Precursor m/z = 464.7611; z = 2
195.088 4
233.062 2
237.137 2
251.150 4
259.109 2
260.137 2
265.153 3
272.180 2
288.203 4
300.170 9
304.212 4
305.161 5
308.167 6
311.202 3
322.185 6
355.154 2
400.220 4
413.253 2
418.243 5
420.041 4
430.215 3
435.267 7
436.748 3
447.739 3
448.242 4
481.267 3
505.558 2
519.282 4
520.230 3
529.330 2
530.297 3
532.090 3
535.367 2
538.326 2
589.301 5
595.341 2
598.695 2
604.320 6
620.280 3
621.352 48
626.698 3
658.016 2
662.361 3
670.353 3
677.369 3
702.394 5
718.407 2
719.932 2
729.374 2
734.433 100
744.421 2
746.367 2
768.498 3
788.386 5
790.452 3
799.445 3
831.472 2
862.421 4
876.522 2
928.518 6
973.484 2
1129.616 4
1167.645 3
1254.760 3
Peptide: GHLWLFR
Match confidence: 90%
Not ruled out: none in contention
PTMs: none
Elemental formula: C46H65N13O8
Theoretical neutral mass: 927.5079 Da
Precursor error: -0.3 ppm
Intensity explained: 58%
Backbone bonds with an ion: 4 of 6
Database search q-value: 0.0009
From protein: von Hippel-Lindau disease tumor suppressor (Vhl, P40338)
Precursor neutral mass: 927.508 Da
Order not fixed by the main ion series: G1-H2, F6-R7
Ions assigned: 195.088: b2, 251.150: int. HL, 300.170: int. LW, 305.161: y2-NH3, 308.167: b3, 322.185: y2, 413.253: int. LWL, 418.243: y3-NH3, 435.267: y3, 604.320: y4-NH3, 621.352: y4, 734.433: y5

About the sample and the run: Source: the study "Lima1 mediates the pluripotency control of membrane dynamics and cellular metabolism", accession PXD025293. Organism of origin: Mus musculus. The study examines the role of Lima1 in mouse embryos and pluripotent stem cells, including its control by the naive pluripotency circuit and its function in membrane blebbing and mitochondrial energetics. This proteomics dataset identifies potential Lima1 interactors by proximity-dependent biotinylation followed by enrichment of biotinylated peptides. Recorded for this sample: treatment: proximity-dependent biotinylation of Lima1 interactors; extract: anti-biotin antibody enrichment of biotinylated peptides. The enzyme used for digestion was trypsin. The instrument used was timsTOF Pro. The software merged each recognised isotope cluster into one peak at charge 1.